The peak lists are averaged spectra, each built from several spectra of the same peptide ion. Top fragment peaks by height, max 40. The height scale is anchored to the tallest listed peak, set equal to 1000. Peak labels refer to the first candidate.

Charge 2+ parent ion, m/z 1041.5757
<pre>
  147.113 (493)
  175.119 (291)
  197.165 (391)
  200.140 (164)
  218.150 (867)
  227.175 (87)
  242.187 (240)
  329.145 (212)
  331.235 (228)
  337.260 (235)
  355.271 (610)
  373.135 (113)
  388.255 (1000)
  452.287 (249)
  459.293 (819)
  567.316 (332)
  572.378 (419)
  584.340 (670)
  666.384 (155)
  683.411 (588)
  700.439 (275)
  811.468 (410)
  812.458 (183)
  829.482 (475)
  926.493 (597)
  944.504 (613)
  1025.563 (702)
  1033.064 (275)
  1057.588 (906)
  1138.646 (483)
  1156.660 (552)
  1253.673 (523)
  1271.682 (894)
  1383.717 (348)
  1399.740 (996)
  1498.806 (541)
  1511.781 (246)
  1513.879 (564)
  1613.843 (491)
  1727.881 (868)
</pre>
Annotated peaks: 147.113 -> y1; 218.150 -> y2; 331.235 -> y3; 388.255 -> y4; 459.293 -> y5; 572.378 -> y6; 700.439 -> y7; 829.482 -> y8; 944.504 -> y9; 1057.588 -> y10; 1156.660 -> y11; 1271.682 -> y12; 1399.740 -> y13; 1498.806 -> y14; 1613.843 -> y15; 1727.881 -> y16; 242.187 -> b2; 355.271 -> b3; 584.340 -> b5; 683.411 -> b6; 811.468 -> b7; 926.493 -> b8; 1025.563 -> b9; 1138.646 -> b10; 1253.673 -> b11; 200.140 -> y2-18; 337.260 -> b3-18; 452.287 -> b4-17; 567.316 -> b5-17; 666.384 -> b6-17; 1033.064 -> prec-17^2; 227.175 -> int. LI; 329.145 -> int. NDV; 373.135 -> int. DEQ; 812.458 -> b7+i
Proposed sequence: KLINDVQDVLDEQLAGLAK - secure, 99%
Mods: none; Calculated monoisotopic mass: 2081.1368 Da; Explained intensity: 90%; Backbone bonds with an ion: 17 of 18; Protein: PEP-dependent dihydroxyacetone kinase, dihydroxyacetone-binding subunit DhaK (dhaK, P76015); Location: 3-21; Taxon: Escherichia coli

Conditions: Origin (species): Escherichia coli. Fragmented by HCD.